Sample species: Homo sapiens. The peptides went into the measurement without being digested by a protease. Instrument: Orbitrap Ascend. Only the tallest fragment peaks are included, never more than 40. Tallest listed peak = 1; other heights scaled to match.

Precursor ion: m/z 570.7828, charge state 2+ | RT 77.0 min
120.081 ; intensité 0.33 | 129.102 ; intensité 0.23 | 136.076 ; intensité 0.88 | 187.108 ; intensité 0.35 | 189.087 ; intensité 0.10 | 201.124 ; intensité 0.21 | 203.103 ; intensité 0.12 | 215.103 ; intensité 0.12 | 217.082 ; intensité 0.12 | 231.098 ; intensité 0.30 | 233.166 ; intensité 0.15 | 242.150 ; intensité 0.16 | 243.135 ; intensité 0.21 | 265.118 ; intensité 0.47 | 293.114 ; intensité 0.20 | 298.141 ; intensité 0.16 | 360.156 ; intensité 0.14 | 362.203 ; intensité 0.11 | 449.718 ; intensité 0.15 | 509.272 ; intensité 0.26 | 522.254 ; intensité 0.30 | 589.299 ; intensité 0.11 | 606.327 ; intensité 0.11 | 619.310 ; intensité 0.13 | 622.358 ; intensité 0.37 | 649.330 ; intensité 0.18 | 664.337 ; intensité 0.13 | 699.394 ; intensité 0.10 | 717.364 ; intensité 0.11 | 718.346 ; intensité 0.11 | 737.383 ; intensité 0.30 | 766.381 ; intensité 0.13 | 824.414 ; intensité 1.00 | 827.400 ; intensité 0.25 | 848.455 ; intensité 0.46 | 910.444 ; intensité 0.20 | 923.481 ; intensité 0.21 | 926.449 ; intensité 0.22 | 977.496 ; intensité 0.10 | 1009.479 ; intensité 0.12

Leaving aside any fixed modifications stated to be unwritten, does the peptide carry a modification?
No, none to report.

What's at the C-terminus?
Leucine or isoleucine, L/I.

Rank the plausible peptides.
YEKTPFDQL (99%)

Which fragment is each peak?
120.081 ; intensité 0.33 [immonium F] | 129.102 ; intensité 0.23 [unassigned] | 136.076 ; intensité 0.88 [immonium Y] | 187.108 ; intensité 0.35 [unassigned] | 189.087 ; intensité 0.10 [unassigned] | 201.124 ; intensité 0.21 [unassigned] | 203.103 ; intensité 0.12 [unassigned] | 215.103 ; intensité 0.12 [unassigned] | 217.082 ; intensité 0.12 [unassigned] | 231.098 ; intensité 0.30 [unassigned] | 233.166 ; intensité 0.15 [unassigned] | 242.150 ; intensité 0.16 [y2-H2O] | 243.135 ; intensité 0.21 [y2-NH3] | 265.118 ; intensité 0.47 [a2] | 293.114 ; intensité 0.20 [b2] | 298.141 ; intensité 0.16 [unassigned] | 360.156 ; intensité 0.14 [internal PFD] | 362.203 ; intensité 0.11 [unassigned] | 449.718 ; intensité 0.15 [unassigned] | 509.272 ; intensité 0.26 [unassigned] | 522.254 ; intensité 0.30 [b4] | 589.299 ; intensité 0.11 [unassigned] | 606.327 ; intensité 0.11 [unassigned] | 619.310 ; intensité 0.13 [b5] | 622.358 ; intensité 0.37 [unassigned] | 649.330 ; intensité 0.18 [unassigned] | 664.337 ; intensité 0.13 [unassigned] | 699.394 ; intensité 0.10 [unassigned] | 717.364 ; intensité 0.11 [unassigned] | 718.346 ; intensité 0.11 [unassigned] | 737.383 ; intensité 0.30 [unassigned] | 766.381 ; intensité 0.13 [b6] | 824.414 ; intensité 1.00 [unassigned] | 827.400 ; intensité 0.25 [unassigned] | 848.455 ; intensité 0.46 [y7] | 910.444 ; intensité 0.20 [unassigned] | 923.481 ; intensité 0.21 [unassigned] | 926.449 ; intensité 0.22 [unassigned] | 977.496 ; intensité 0.10 [y8] | 1009.479 ; intensité 0.12 [unassigned]

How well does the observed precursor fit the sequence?
+1.0 ppm, based on a calculated m/z of 570.7822.

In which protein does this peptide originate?
EP300-interacting inhibitor of differentiation 1 (EID1, Q9Y6B2), residues 151 to 159.

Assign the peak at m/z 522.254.
The ion at m/z 522.254 is b4, corresponding to the first 4 residues (YEKT), charge 1+.